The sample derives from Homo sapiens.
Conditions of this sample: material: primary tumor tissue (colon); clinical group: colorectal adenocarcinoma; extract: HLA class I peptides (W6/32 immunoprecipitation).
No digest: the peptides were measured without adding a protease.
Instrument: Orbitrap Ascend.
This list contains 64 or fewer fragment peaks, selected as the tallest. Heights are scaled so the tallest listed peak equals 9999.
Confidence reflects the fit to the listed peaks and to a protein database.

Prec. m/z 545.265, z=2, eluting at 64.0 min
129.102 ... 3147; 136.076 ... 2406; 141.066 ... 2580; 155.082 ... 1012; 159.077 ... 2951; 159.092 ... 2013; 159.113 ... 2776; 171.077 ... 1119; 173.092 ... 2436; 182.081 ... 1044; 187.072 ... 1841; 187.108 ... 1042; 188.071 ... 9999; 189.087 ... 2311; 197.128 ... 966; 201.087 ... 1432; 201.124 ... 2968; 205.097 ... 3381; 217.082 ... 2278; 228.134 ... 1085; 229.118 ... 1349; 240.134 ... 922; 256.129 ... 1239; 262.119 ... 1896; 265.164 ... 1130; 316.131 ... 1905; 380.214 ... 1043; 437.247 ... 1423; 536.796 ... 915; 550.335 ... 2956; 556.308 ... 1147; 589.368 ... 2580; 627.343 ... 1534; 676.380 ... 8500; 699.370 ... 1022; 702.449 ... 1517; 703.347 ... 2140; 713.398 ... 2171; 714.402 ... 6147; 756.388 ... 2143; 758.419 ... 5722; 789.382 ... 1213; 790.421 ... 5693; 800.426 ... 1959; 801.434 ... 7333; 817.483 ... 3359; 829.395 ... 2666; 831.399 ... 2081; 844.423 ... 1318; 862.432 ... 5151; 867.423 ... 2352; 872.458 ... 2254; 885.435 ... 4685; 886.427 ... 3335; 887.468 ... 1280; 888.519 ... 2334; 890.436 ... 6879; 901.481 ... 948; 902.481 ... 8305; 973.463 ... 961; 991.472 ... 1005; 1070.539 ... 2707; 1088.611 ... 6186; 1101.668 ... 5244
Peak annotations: 205.097 -> y1 +W | 187.072 -> b2 +GE | 556.308 -> b6 | 627.343 -> b7 +A | 756.388 -> b8 +E | 885.435 -> b9 +E | 316.131 -> y2-H2O | 886.427 -> y8-NH3 | 867.423 -> b9-H2O | 159.077 -> a2 | 159.092 -> imm W
Candidates:
  GEGKALAEEW	99%
Mods: none | Formula: C48H72N12O17 | Explained intensity: 15% | Backbone bonds with an ion: 5 of 9 | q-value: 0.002 | Protein: Ras-related protein Rap-2b (RAP2B, P61225) | Location: 129-138 | Organism: Homo sapiens | Order not shown by the fragments: G1-E2, G3-L6
Another precursor seems to contribute: GETSYIRVY (2+), giving 182.081 -> y1 | 437.247 -> y3 | 550.335 -> y4 | 713.398 -> y5 | 800.426 -> y6 | 901.481 -> y7